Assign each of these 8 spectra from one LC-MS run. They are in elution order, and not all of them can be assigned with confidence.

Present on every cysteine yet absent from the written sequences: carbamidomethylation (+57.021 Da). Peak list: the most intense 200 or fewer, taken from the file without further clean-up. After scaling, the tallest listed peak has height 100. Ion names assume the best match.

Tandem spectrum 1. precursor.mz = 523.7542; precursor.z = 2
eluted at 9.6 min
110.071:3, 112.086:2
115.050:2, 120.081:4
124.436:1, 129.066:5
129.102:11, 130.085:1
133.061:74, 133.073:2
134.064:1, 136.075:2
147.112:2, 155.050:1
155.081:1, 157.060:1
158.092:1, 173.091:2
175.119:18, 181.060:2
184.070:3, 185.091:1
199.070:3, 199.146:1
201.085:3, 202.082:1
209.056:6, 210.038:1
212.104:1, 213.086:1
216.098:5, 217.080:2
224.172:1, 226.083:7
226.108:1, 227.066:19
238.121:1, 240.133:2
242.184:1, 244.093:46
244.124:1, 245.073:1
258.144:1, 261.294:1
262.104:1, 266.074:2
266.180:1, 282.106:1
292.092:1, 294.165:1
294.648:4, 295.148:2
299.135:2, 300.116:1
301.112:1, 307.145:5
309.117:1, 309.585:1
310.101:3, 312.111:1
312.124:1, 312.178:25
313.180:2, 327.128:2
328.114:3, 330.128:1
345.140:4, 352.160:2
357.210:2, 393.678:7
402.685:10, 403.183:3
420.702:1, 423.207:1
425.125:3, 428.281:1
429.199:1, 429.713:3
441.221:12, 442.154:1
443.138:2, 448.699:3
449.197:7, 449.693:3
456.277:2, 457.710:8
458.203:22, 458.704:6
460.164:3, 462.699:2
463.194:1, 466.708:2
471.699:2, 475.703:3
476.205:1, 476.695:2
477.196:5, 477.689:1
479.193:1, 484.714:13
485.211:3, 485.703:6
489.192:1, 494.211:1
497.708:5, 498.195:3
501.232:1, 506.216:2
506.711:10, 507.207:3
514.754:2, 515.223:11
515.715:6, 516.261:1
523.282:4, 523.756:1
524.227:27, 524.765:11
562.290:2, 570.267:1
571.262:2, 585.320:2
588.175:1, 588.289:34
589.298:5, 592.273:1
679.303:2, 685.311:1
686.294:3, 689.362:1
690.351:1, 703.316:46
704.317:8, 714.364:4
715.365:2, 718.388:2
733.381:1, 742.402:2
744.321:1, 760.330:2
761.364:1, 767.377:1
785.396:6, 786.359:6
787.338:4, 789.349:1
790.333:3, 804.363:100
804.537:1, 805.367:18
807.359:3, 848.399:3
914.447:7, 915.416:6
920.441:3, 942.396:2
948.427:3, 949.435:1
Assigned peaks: 115.050 y1-H2O, 133.061 y1, 134.064 y1 isotope, 240.133 b2-H2O, 244.093 y2-H2O, 245.073 y2-NH3, 258.144 b2, 262.104 y2, 330.128 int. EEA, 357.210 b3, 428.281 a4, 456.277 b4, 514.754 precursor-H2O++, 585.320 b5, 714.364 b6, 715.365 b6 isotope, 767.377 b7-H2O, 785.396 b7, 789.349 y7, 914.447 b8
ID: KEVVEEAEN
Confidence in the match: very high

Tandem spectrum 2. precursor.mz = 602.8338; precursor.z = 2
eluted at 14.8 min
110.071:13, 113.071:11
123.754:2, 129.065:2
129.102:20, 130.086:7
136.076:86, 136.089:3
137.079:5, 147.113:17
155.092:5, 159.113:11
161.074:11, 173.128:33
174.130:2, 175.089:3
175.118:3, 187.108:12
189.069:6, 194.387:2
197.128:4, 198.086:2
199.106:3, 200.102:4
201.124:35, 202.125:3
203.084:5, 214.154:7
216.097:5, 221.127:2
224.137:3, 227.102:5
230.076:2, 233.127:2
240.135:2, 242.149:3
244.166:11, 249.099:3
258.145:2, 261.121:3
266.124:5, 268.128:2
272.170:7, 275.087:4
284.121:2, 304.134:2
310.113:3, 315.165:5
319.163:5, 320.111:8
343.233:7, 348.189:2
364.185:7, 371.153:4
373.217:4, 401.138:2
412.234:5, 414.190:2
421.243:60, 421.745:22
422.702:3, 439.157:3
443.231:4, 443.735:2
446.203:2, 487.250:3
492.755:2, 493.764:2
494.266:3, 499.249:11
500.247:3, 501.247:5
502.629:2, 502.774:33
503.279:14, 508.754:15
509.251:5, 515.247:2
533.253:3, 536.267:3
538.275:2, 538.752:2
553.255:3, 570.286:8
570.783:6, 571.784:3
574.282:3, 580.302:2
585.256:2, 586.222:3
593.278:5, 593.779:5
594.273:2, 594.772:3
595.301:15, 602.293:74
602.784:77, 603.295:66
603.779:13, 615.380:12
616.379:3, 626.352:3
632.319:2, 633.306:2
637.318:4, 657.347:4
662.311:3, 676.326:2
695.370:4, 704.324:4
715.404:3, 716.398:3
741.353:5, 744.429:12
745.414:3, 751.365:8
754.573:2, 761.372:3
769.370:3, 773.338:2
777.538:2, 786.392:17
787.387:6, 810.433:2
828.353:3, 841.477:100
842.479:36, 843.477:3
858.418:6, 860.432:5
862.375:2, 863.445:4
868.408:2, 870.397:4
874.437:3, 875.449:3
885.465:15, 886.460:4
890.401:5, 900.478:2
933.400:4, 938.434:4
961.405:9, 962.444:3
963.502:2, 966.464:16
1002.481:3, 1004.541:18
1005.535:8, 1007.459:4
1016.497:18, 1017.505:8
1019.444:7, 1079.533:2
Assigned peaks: 129.102 y1-H2O, 130.086 y1-NH3, 136.076 imm Y, 137.079 imm Y isotope, 147.113 y1, 173.128 a2, 174.130 a2 isotope, 197.128 int. PV, 199.106 int. PE-CO, 201.124 b2, 202.125 b2 isotope, 227.102 int. PE, 343.233 y3, 364.185 b3, 412.234 y8-H2O++, 421.243 y8++, 421.745 y8++ isotope, 443.231 b4-H2O, 493.764 y9-H2O++, 494.266 y9-NH3++, 499.249 int. PEGSK, 502.774 y9++, 503.279 y9++ isotope, 615.380 y6, 616.379 y6 isotope, 744.429 y7, 841.477 y8, 842.479 y8 isotope, 843.477 y8 2nd isotope, 1004.541 y9
ID: SLYPEGSKPVK
Confidence in the match: very high

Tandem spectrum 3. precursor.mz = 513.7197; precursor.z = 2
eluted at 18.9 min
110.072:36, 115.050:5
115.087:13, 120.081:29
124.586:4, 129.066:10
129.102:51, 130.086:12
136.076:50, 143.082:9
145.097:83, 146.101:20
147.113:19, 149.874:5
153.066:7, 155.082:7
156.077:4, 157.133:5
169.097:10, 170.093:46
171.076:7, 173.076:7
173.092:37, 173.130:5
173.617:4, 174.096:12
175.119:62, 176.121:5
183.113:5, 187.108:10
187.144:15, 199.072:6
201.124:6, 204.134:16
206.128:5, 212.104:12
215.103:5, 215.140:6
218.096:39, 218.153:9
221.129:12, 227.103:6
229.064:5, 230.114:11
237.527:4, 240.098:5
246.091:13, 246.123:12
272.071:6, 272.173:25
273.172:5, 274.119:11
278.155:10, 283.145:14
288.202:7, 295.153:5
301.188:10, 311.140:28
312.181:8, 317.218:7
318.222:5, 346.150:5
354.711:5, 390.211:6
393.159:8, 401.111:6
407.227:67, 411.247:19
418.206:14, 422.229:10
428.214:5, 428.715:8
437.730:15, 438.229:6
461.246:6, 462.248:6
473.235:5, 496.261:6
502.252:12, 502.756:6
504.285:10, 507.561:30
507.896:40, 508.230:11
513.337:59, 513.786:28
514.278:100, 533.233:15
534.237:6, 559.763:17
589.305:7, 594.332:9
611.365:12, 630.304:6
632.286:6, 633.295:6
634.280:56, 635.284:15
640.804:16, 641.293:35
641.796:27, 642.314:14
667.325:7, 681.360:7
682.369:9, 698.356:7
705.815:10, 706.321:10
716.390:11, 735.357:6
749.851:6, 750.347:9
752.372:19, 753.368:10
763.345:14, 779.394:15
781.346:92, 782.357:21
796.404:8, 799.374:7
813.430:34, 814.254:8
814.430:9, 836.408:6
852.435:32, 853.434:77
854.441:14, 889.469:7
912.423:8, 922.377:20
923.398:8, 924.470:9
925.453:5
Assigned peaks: 120.081 imm F, 175.119 y1, 176.121 y1 isotope, 218.096 a2, 229.064 b2-NH3, 246.091 b2, 393.159 b3, 418.206 y3, 533.233 y4, 534.237 y4 isotope, 634.280 y5, 635.284 y5 isotope, 763.345 y6-H2O, 781.346 y6
ID: NMFTN(+0.98)QDR
Confidence in the match: very high

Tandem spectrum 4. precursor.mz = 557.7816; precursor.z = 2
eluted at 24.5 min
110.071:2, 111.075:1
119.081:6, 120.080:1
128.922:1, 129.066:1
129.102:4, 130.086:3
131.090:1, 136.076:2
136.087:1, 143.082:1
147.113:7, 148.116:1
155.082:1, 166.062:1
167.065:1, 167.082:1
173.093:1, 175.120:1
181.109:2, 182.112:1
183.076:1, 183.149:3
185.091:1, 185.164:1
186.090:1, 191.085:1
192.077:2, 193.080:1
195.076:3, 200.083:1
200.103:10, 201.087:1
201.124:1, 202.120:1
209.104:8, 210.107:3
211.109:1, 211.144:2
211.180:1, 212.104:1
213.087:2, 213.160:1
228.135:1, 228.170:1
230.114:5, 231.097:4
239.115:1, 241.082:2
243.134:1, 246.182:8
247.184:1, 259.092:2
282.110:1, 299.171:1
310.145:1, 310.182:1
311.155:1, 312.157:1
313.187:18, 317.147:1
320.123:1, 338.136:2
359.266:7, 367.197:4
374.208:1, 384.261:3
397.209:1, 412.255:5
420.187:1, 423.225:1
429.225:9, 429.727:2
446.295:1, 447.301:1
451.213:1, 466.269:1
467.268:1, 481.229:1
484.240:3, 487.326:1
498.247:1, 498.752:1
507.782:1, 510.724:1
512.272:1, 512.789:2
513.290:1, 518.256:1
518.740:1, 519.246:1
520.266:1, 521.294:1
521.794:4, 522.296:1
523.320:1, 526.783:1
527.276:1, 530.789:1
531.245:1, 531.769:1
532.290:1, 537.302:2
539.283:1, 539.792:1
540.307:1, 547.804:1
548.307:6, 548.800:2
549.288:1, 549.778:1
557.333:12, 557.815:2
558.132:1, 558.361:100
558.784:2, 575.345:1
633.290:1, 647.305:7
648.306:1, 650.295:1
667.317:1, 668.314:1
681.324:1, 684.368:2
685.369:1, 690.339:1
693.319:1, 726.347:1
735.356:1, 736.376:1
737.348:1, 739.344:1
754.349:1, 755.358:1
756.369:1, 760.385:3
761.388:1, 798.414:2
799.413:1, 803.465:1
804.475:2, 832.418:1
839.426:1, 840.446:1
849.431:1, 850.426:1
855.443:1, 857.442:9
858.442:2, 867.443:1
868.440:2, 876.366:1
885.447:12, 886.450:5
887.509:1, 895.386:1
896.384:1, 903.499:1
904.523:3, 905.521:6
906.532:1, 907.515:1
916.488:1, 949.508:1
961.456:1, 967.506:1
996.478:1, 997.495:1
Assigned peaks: 120.080 imm F, 129.102 y1-H2O, 130.086 y1-NH3, 131.090 y1-NH3 isotope, 136.076 imm Y, 147.113 y1, 148.116 y1 isotope, 202.120 a2, 212.104 b2-H2O, 213.087 b2-NH3, 228.135 int. AVG, 230.114 b2, 317.147 b3, 367.197 y3, 420.187 int. SNFA, 466.269 y4, 467.268 y4 isotope, 498.247 y9-H2O++, 498.752 y9-H2O++ isotope, 537.302 y5, 684.368 y6, 685.369 y6 isotope, 798.414 y7, 799.413 y7 isotope, 867.443 y8-H2O, 885.447 y8, 886.450 y8 isotope, 996.478 y9-NH3
ID: TQSNFAVGYK
Confidence in the match: very high

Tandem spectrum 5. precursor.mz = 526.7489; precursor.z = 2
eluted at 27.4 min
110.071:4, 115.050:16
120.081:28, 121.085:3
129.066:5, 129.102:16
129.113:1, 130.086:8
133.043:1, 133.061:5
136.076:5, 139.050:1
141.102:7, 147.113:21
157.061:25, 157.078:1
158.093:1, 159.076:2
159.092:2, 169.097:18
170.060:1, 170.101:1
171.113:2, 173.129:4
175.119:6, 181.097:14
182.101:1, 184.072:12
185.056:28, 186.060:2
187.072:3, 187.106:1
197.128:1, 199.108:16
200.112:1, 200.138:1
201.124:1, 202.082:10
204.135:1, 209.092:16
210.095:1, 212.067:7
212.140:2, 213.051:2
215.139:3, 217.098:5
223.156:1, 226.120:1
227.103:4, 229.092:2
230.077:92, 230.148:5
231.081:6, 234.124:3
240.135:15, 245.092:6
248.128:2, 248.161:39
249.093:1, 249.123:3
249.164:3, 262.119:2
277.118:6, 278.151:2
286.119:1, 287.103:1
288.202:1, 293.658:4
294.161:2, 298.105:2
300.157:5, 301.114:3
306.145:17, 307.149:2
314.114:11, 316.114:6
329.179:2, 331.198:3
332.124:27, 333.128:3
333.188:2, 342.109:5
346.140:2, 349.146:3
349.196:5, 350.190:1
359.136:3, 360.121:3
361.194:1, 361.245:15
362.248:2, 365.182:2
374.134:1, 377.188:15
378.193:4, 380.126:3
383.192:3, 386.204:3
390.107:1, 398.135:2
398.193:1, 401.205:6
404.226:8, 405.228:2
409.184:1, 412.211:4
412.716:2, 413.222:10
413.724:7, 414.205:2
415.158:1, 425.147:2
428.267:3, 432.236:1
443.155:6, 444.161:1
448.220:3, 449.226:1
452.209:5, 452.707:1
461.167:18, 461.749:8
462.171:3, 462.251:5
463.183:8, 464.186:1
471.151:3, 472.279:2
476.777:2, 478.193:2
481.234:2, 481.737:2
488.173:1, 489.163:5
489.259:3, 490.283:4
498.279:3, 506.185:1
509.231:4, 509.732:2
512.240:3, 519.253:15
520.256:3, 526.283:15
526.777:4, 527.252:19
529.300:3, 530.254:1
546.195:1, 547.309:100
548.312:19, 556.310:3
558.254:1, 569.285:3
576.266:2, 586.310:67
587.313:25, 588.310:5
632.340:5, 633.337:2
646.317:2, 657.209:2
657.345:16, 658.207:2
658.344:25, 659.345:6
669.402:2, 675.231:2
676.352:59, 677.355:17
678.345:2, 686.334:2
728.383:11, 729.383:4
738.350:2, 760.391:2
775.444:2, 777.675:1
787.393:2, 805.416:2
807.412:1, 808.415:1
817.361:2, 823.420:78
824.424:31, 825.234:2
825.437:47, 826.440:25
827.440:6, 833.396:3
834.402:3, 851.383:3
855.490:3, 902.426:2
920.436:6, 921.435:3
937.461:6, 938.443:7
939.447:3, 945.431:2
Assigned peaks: 120.081 imm F, 121.085 imm F isotope, 129.102 y1-H2O, 130.086 y1-NH3, 147.113 y1, 159.076 int. EG-CO, 187.072 int. EG, 197.128 int. IT-H2O, 202.082 a2, 212.067 b2-H2O, 213.051 b2-NH3, 215.139 int. IT, 230.077 b2, 230.148 y2-H2O, 231.081 b2 isotope, 248.161 y2, 249.123 int. FE-CO, 249.164 y2 isotope, 277.118 int. FE, 298.105 int. EGE-H2O, 300.157 int. GEI, 316.114 int. EGE, 359.136 b3-H2O, 360.121 b3-NH3, 361.245 y3, 362.248 y3 isotope, 401.205 int. GEIT, 412.211 y7++, 412.716 y7++ isotope, 463.183 int. FEGE, 464.186 int. FEGE isotope, 472.279 y4-H2O, 478.193 a4, 488.173 b4-H2O, 489.163 b4-NH3, 490.283 y4, 506.185 b4, 529.300 y5-H2O, 547.309 y5, 548.312 y5 isotope, 658.344 y6-H2O, 659.345 y6-H2O isotope, 675.231 b6-NH3, 676.352 y6, 677.355 y6 isotope, 805.416 y7-H2O, 823.420 y7, 824.424 y7 isotope, 920.436 y8-H2O, 921.435 y8-H2O isotope, 938.443 y8, 939.447 y8 isotope
ID: NN(+0.98)FEGEITK
Confidence in the match: moderate
Next best: N(+0.98)NFEGEITK - very low
The fragments leave the site open.

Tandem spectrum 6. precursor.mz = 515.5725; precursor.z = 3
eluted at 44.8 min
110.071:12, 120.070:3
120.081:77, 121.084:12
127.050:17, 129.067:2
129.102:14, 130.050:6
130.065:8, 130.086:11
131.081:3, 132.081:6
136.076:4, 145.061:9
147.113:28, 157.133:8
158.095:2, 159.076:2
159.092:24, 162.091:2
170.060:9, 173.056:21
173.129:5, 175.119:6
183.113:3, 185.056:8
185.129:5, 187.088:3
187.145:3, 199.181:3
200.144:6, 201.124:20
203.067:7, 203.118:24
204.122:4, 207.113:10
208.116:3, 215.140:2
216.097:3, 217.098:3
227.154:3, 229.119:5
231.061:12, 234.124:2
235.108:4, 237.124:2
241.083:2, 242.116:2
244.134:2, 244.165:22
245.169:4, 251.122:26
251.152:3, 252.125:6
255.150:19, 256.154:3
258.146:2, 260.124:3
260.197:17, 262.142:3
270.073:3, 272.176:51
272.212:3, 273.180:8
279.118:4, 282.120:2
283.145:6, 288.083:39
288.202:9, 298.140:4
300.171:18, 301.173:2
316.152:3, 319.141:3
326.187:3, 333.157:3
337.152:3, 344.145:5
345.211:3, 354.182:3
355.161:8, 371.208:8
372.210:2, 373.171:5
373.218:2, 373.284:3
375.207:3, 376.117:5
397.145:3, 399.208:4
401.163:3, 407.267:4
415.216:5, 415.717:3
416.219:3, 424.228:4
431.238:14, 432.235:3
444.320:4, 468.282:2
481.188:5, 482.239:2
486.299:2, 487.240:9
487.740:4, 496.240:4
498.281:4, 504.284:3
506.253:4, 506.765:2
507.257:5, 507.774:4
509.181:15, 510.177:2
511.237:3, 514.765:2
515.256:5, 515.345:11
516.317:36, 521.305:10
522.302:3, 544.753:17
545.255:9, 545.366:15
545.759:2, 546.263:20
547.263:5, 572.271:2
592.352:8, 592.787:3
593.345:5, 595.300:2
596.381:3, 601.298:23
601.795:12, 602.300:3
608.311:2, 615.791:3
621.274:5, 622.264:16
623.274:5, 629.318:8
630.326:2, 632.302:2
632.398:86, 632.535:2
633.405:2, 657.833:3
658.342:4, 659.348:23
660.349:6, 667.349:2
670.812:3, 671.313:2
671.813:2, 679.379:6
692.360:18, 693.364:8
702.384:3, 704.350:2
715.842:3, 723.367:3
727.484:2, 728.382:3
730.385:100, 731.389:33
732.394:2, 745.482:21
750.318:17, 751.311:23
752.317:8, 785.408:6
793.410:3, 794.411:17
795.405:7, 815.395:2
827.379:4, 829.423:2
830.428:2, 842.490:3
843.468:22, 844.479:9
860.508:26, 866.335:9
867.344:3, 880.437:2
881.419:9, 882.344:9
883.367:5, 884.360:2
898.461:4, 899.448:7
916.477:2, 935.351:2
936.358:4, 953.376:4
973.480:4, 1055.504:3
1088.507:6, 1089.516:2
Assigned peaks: 110.071 imm H, 120.081 imm F, 121.084 imm F isotope, 129.102 y1-H2O, 130.086 y1-NH3, 147.113 y1, 241.083 b2-H2O, 260.197 y2, 407.267 y3, 504.284 y4-NH3, 509.181 b4-H2O, 521.305 y4, 592.352 y5, 622.264 b5-H2O, 623.274 b5-H2O isotope, 679.379 y6, 751.311 b6, 752.317 b6 isotope, 794.411 y7, 866.335 b7, 867.344 b7 isotope, 935.351 b8-H2O, 953.376 b8
ID: EEMHLE(-18.01)DSANFIK
Confidence in the match: low
Next best: EE(-18.01)MHLEDSANFIK - very low; E(-18.01)EMHLEDSANFIK - very low
The fragments leave the site open.

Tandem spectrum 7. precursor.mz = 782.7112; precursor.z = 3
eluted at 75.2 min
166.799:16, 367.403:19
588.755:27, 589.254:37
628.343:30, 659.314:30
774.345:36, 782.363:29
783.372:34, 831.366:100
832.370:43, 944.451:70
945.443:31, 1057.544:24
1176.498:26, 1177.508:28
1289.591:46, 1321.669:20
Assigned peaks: 588.755 b10++, 589.254 b10++ isotope, 659.314 y5, 774.345 y6, 831.366 y7, 832.370 y7 isotope, 944.451 y8, 1057.544 y9, 1176.498 b10, 1177.508 b10 isotope, 1289.591 b11
ID: YHPTTCTISDLIIGN(+0.98)SYSFR
Confidence in the match: high

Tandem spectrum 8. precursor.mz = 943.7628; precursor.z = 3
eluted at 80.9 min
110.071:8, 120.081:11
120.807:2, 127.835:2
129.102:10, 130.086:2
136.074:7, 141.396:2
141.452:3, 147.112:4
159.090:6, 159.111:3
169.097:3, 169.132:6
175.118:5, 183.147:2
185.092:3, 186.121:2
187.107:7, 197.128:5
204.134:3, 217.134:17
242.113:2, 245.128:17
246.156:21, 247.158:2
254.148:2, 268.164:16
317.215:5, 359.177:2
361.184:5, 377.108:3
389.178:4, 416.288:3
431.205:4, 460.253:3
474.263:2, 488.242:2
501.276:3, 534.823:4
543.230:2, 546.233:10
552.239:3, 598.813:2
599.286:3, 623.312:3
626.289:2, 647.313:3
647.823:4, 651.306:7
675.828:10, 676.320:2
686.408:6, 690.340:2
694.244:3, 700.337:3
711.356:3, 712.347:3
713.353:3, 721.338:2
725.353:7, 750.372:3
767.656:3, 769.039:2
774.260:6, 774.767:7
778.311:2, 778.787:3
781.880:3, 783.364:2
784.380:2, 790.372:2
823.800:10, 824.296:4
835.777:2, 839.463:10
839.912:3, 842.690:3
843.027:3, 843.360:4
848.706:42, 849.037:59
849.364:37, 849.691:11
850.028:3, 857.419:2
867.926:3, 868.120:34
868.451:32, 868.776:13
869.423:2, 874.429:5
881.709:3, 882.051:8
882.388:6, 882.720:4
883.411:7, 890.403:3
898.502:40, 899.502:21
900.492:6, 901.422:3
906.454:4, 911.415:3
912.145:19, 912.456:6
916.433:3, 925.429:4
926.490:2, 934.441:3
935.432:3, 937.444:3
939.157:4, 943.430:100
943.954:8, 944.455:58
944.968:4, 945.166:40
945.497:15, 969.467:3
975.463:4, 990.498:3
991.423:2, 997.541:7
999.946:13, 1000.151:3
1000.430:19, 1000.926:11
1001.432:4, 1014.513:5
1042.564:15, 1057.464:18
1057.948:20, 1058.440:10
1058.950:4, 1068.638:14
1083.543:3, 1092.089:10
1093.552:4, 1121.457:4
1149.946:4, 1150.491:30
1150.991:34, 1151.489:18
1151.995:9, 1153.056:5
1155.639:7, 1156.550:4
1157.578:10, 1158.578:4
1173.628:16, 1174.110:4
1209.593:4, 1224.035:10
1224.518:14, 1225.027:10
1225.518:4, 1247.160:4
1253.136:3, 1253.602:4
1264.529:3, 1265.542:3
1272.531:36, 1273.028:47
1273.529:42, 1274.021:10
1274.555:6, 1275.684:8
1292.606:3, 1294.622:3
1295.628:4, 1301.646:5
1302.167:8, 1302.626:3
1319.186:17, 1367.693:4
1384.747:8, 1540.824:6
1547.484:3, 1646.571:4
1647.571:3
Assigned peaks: 110.071 imm H, 120.081 imm F, 159.090 imm W, 159.111 a2, 169.097 b2-H2O, 175.118 y1, 187.107 b2, 246.156 y2, 247.158 y2 isotope, 268.164 b3-H2O, 361.184 y3, 431.205 int. PFW, 474.263 y4, 546.233 int. PFWN(+0.98), 647.823 y11++, 686.408 y6, 712.347 y12++, 898.502 y8, 899.502 y8 isotope, 991.423 y17-NH3++, 999.946 y17++, 1057.464 y18++, 1150.491 y19++, 1150.991 y19++ isotope, 1151.489 y19++ 2nd isotope, 1151.995 y19++ 3rd isotope, 1157.578 y10, 1158.578 y10 isotope, 1224.035 y20++, 1272.531 y21++, 1273.028 y21++ isotope, 1273.529 y21++ 2nd isotope, 1274.021 y21++ 3rd isotope
ID: VSVPFWN(+0.98)GCNEDEHCVPDLVLDAR
Confidence in the match: low
Next best: VSVPFWNGCN(+0.98)EDEHCVPDLVLDAR - very low
The fragments leave the site open.

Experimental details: Derived from Mus musculus. The sample: material: primary myoblasts; genotype: floxed control (Tnf flox); time: 2 days differentiation; extract: cytoplasmic protein fraction. Protease for the digest: trypsin. Instrument used: Orbitrap Exploris 480. Fragmentation used: HCD.